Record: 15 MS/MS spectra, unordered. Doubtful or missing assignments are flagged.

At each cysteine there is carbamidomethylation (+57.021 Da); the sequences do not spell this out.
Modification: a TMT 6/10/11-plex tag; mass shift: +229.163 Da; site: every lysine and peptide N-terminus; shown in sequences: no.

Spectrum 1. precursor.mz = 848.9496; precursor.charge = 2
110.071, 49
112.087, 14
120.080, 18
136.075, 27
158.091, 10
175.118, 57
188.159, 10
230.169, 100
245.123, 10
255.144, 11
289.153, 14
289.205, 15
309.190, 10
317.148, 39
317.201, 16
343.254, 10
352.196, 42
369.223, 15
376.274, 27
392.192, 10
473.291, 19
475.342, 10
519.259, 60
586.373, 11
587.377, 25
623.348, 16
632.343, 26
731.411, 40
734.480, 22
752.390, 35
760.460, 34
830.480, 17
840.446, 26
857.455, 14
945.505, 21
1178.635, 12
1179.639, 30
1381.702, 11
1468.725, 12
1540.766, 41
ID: SSDLVVDETLFSR
Est. probability: 0.99
Close rivals: nothing close
Modified residues: only the fixed ones | Precursor mass error: -2.1 ppm | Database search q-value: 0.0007 | Species: Nematostella vectensis | Order not shown by the fragments: S2-D3, T9-S12
Peak identities: immonium R-17 112.087, immonium F 120.080, y1-17 158.091, y1 175.118, tag ion 230.169, y2-17 245.123, a1 289.205, b1 317.201, y3-17 392.192, b3 519.259, y5 623.348, b4 632.343, b5 731.411, y6 752.390, b6 830.480, b7 945.505, y10 1178.635

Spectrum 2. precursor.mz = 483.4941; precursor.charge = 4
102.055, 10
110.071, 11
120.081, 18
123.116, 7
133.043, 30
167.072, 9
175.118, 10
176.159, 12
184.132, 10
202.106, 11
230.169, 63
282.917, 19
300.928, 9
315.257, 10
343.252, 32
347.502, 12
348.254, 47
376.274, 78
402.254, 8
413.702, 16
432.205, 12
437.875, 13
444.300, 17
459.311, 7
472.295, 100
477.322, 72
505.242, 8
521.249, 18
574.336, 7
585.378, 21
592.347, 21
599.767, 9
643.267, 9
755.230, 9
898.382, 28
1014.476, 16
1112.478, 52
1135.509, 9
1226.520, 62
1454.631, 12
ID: LELCDVDNLDTK, carrying a potassium ion in place of a proton (+37.956 Da) at an undetermined site
Est. probability: 0.90
Close rivals: nothing close
Species: Nematostella vectensis
Peak identities: immonium E 102.055, immonium C(cam) 133.043, tag ion 230.169, a1 315.257, b1 343.252, y1 376.274, a2 444.300, y2-18 459.311, b2 472.295, y2 477.322, y3-18 574.336, b3 585.378, y3 592.347, b7 1112.478, b8 1226.520, b10 1454.631

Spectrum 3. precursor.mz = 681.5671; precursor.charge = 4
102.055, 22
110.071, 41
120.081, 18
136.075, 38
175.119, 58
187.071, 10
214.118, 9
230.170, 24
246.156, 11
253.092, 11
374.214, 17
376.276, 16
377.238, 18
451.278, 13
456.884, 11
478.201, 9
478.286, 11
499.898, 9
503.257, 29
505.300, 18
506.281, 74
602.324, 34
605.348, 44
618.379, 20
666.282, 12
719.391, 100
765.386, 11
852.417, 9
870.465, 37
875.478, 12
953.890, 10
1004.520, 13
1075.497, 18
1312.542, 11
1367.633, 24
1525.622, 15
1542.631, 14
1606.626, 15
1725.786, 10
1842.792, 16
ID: FEVNVGELPDEIDM(+15.99)SYVEQAR with a calcium ion in place of two protons (+37.947 Da) (unlocalised)
Est. probability: 0.80
Close rivals: FEVNVGELP(+15.99)DEIDMSYVEQAR and a calcium ion in place of two protons (+37.947 Da), position not fixed by the fragments [0.10]
Same sequence; the site is what is uncertain.
Species: Nematostella vectensis
Peak identities for the first candidate: immonium E 102.055, immonium F 120.081, immonium Y 136.075, y1 175.119, int GE 187.071, int VN 214.118, tag ion 230.170, y2 246.156, y3 374.214, b1 377.238, a2 478.286, y4 503.257, b2 506.281, y5 602.324, b3 605.348, b4 719.391, y6 765.386, y7 852.417, b6 875.478, b7 1004.520, y13-64 1542.631, y13 1606.626

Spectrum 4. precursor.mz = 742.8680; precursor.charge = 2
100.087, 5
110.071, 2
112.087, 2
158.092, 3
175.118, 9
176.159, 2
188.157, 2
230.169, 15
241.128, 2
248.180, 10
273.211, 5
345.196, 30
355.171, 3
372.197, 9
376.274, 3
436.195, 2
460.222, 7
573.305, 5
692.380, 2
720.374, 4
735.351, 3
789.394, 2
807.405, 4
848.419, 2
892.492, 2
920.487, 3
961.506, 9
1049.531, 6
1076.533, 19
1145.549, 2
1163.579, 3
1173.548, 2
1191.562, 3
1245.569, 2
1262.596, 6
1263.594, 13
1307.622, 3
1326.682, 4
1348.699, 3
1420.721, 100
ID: N(+0.98)DLFSLEGGM(+15.99)R
Est. probability: 0.99
Close rivals: nothing close
Modified residues: deamidation on N1 and oxidation on M10 | Precursor mass error: +2.3 ppm | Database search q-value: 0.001 | Species: Nematostella vectensis | Order not shown by the fragments: none
Peak identities: immonium R-17 112.087, y1-17 158.092, y1 175.118, tag ion 230.169, b1 345.196, y4-64 372.197, y4 436.195, b2 460.222, b3 573.305, a4 692.380, b4 720.374, b5-18 789.394, b5 807.405, y8-64 848.419, a6 892.492, b6 920.487, y9-64 961.506, b7 1049.531, y10-64 1076.533, b9 1163.579

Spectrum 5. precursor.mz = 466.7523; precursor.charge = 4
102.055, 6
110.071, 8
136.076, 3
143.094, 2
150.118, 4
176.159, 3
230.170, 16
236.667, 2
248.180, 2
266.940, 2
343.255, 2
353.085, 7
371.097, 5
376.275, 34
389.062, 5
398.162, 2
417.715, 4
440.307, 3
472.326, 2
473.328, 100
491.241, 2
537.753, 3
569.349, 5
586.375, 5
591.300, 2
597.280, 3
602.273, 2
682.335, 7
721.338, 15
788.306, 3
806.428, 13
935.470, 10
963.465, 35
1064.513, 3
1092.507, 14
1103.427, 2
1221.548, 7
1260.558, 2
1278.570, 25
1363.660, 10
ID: PIENLEEEGLPK with a potassium ion in place of a proton (+37.956 Da) (unlocalised)
Est. probability: 0.90
Close rivals: nothing close
Species: Nematostella vectensis
Peak identities: immonium E 102.055, tag ion 230.170, y1 376.275, b2 440.307, y2 473.328, b4 721.338, a6 935.470, b6 963.465, a7 1064.513, b7 1092.507, b8 1221.548, b9-18 1260.558, b9 1278.570

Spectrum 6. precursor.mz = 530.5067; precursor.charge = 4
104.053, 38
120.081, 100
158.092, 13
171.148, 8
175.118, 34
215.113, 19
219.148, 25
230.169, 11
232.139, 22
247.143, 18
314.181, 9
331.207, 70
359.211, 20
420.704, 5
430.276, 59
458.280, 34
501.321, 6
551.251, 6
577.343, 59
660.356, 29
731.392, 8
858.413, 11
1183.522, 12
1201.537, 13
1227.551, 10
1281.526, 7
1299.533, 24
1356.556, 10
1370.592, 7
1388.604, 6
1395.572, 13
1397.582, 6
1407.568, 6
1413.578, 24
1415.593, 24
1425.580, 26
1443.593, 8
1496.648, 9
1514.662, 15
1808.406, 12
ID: EVAMASAEGADGSVFVVGR + a potassium ion in place of a proton (+37.956 Da) (site open)
Est. probability: 0.90
Close rivals: nothing close
Species: Nematostella vectensis
Peak identities: immonium M 104.053, immonium F 120.081, y1-17 158.092, y1 175.118, y2-17 215.113, int VF-28 219.148, tag ion 230.169, y2 232.139, int VF 247.143, y3-17 314.181, y3 331.207, b1 359.211, y4 430.276, b2 458.280, a3 501.321, y5 577.343, b4 660.356, b5 731.392, b11-18 1281.526, b11 1299.533, b12 1356.556, y14-18 1370.592, y14 1388.604, a13 1415.593, b13-18 1425.580, b13 1443.593

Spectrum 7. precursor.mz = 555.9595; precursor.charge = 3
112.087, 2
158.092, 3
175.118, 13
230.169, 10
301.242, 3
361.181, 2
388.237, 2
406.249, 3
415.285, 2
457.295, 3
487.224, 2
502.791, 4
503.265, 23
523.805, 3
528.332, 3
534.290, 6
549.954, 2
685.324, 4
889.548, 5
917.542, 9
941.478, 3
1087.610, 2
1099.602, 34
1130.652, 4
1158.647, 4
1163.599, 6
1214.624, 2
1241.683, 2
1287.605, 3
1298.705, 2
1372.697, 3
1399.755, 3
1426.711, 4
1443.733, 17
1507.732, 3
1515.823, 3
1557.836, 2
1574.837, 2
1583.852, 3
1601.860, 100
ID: GTDGKP(+15.99)GAM(+15.99)GER
Est. probability: 0.75
Close rivals: nothing close
Peak identities: immonium R-17 112.087, y1-17 158.092, y1 175.118, tag ion 230.169, y3 361.181, b2 388.237, b3 503.265, int GKP(+15.99) 528.332, precursor-18(3+) 549.954, y7-64 685.324, a5 889.548, b5 917.542, b7 1087.610, y9-64 1099.602, a8 1130.652, b8 1158.647, y9 1163.599, y10-64 1214.624, b9-64 1241.683, b10-64 1298.705

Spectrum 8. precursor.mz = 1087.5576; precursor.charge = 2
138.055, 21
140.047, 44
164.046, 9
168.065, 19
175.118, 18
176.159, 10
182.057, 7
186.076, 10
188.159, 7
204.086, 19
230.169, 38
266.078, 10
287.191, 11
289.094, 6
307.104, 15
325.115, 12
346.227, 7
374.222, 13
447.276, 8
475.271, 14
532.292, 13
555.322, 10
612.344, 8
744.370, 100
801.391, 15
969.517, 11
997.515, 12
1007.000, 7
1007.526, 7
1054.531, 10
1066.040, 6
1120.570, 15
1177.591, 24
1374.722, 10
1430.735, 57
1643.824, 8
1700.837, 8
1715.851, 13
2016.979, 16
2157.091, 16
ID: GSTGPDGPVGP(+15.99)P(+15.99)GPQGPP(+15.99)GLR
Est. probability: 0.60
Close rivals: nothing close
Peak identities: y1 175.118, tag ion 230.169, b1 287.191, a2 346.227, b2 374.222, a3 447.276, b3 475.271, b4 532.292, y5 555.322, y6 612.344, b6 744.370, b7 801.391, a9 969.517, b9 997.515, y10 1007.526, b10 1054.531, y11 1120.570, y12 1177.591, y15 1430.735

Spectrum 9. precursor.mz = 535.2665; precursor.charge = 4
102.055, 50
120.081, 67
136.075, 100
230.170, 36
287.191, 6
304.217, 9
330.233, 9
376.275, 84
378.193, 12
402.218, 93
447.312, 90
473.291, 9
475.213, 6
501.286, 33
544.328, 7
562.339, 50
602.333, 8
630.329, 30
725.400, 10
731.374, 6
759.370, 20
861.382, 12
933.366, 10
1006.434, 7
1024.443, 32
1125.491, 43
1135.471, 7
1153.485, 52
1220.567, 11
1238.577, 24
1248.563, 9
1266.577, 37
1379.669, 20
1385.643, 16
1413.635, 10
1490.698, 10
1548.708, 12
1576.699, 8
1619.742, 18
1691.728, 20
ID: GDVEEINELFYDAK with a calcium ion in place of two protons (+37.947 Da); the site is not settled
Est. probability: 0.90
Close rivals: nothing close
Species: Nematostella vectensis
Peak identities: immonium E 102.055, immonium F 120.081, immonium Y 136.075, tag ion 230.170, b1 287.191, y1 376.275, b2 402.218, y2 447.312, a3 473.291, b3 501.286, y3-18 544.328, y3 562.339, a4 602.333, b4 630.329, y4 725.400, a5 731.374, b5 759.370, a8 1125.491, b8-18 1135.471, b8 1153.485, a9 1238.577, b9-18 1248.563, b9 1266.577, y9 1379.669, a10 1385.643, b10 1413.635, y10-18 1490.698, a11 1548.708, b11 1576.699, y11-18 1619.742, b12 1691.728

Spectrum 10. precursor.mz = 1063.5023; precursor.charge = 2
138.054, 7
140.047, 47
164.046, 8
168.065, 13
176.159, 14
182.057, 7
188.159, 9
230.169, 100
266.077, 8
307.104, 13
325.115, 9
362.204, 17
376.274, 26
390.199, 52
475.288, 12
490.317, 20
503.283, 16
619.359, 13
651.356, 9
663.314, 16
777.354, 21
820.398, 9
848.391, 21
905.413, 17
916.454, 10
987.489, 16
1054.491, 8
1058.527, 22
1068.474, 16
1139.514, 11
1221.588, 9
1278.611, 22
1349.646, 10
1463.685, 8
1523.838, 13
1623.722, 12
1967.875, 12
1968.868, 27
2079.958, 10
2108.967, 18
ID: CICNAGYAAN(-17.03)AEENK
Est. probability: 0.70
Close rivals: nothing close
Peak identities: tag ion 230.169, a1 362.204, y1 376.274, b1 390.199, a2 475.288, y2 490.317, b2 503.283, y3 619.359, b3 663.314, b4 777.354, a5 820.398, b5 848.391, b6 905.413, y6 916.454, y7 987.489, precursor-18(2+) 1054.491, y8 1058.527, b7 1068.474, b8 1139.514, y9 1221.588, y10 1278.611, y11 1349.646, y12 1463.685, y13 1623.722

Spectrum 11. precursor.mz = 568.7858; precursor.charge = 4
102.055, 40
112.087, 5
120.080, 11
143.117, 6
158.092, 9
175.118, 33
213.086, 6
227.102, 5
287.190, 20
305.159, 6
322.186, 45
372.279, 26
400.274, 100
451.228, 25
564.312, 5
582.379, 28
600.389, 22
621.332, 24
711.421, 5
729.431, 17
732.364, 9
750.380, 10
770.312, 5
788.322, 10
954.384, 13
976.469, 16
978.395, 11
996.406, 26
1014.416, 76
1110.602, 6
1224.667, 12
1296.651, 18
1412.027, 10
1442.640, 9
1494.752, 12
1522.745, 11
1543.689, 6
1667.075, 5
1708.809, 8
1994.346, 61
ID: GLVTETSLLDPEEGIEFR and a calcium ion in place of two protons (+37.947 Da), position not fixed by the fragments
Est. probability: 0.90
Close rivals: nothing close
Species: Nematostella vectensis
Peak identities: immonium E 102.055, immonium R-17 112.087, immonium F 120.080, y1-17 158.092, y1 175.118, int PE 227.102, b1 287.190, y2-17 305.159, y2 322.186, a2 372.279, b2 400.274, y3 451.228, y4 564.312, b4-18 582.379, b4 600.389, y5 621.332, b5-18 711.421, b5 729.431, y6-18 732.364, y6 750.380, y8 976.469, b10 1296.651, y12 1442.640, a12 1494.752, b12 1522.745, y13 1543.689, b14 1708.809

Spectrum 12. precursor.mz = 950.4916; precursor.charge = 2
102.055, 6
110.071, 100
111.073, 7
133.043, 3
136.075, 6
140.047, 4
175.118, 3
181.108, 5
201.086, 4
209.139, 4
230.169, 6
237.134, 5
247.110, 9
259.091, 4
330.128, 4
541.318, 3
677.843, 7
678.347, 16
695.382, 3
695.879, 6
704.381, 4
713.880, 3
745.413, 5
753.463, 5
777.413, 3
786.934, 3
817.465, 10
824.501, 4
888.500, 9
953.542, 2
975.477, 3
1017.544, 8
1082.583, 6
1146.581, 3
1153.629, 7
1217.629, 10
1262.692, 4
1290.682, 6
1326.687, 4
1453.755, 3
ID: M(+15.99)VEVLAEEAHVVTPM
Est. probability: 0.99
Close rivals: nothing close
Modified residues: oxidation on M1 | Precursor mass error: +0.1 ppm | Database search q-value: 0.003 | Species: Nematostella vectensis | Order not shown by the fragments: M1-V4, V12-T13, P14-M15
Peak identities: immonium E 102.055, immonium H 110.071, immonium H M+1 111.073, int AE 201.086, int HV-28 209.139, tag ion 230.169, int HV 237.134, y2 247.110, int EE 259.091, int AEE 330.128, b3-64 541.318, b10(2+) 677.843, b4 704.381, b5-64 753.463, b5 817.465, b6-64 824.501, b6 888.500, b7-64 953.542, b7 1017.544, b8-64 1082.583, b8 1146.581, b9-64 1153.629, b9 1217.629, b10-64 1290.682, b11 1453.755

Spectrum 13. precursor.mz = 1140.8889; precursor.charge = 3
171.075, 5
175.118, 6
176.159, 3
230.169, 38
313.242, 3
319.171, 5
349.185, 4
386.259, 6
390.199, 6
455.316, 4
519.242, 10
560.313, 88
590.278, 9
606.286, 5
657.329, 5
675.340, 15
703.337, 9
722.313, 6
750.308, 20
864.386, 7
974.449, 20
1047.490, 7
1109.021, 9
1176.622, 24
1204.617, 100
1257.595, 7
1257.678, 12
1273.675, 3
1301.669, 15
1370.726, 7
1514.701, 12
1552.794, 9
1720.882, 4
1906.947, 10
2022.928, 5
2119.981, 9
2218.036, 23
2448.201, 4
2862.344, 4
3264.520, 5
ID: CEACPKPPPGPAGEP(+15.99)GSP(+15.99)GLP(+15.99)GEDGAIGSR
Est. probability: 0.70
Close rivals: nothing close
Peak identities: int P(+15.99)G 171.075, y1 175.118, tag ion 230.169, y3 319.171, int PPPG 349.185, b1 390.199, int PK 455.316, b2 519.242, y6 560.313, b3 590.278, y7-18 657.329, y7 675.340, a4 722.313, b4 750.308, y10 974.449, y24(2+) 1109.021, a6 1176.622, b6 1204.617, y13 1257.595, a7 1273.675, b7 1301.669, y16 1514.701, b10 1552.794, b12 1720.882, b14 1906.947, y22 2022.928, y23 2119.981

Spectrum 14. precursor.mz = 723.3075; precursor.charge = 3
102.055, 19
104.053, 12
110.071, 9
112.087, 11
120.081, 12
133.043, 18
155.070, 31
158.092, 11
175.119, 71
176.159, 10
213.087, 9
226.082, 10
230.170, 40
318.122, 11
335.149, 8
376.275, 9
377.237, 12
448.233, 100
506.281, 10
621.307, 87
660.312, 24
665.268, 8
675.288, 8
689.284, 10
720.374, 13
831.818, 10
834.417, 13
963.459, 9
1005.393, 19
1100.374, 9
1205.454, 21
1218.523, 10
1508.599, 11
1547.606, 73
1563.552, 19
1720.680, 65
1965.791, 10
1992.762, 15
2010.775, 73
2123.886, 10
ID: no confident match

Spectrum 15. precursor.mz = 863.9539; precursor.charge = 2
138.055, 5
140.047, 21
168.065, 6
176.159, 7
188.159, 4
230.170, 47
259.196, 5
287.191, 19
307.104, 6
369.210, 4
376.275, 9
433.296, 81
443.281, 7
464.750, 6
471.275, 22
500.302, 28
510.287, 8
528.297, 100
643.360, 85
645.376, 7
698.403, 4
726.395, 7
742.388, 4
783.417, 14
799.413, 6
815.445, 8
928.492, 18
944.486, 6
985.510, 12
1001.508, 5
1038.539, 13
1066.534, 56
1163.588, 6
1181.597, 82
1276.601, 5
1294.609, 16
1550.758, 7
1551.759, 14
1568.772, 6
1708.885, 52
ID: GPSGP(+15.99)TGP(+15.99)P(+15.99)GPDGK
Est. probability: 0.70
Close rivals: nothing close
Peak identities: tag ion 230.170, a1 259.196, b1 287.191, y1 376.275, y2 433.296, a3 443.281, y7(2+) 464.750, b3 471.275, a4 500.302, b4-18 510.287, b4 528.297, y4 645.376, b6 742.388, b7 799.413, y6 815.445, y7 928.492, y8 985.510, y10-18 1181.597, b12-18 1276.601, b12 1294.609

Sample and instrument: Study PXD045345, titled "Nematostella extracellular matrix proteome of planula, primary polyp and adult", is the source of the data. The sample was obtained from Nematostella vectensis. The proteins underwent trypsin digestion. Mass spectrometer: Q Exactive.